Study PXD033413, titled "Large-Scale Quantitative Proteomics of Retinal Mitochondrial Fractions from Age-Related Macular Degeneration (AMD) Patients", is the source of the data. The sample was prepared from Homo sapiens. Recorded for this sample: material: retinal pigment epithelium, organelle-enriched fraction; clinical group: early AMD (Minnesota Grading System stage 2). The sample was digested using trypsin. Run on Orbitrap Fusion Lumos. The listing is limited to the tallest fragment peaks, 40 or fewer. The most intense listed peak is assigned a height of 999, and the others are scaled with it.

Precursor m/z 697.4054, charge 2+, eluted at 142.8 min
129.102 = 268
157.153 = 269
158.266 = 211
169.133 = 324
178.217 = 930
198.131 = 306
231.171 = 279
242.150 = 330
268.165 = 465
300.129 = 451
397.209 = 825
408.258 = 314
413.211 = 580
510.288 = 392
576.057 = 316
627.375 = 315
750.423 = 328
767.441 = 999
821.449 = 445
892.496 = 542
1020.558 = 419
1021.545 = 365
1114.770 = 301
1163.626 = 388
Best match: NGQLIQLPVAEIV (confidence 0.80)
Observed mass: 1392.796 Da
Explained peaks: 231.171 [y2+], 627.375 [y6+], 300.129 [b3+], 413.211 [b4+], 767.441 [b7+], 1163.626 [b11+], 750.423 [b7-NH3+], 268.165 [PVA internal], 397.209 [PVAE internal], 510.288 [PVAEI internal]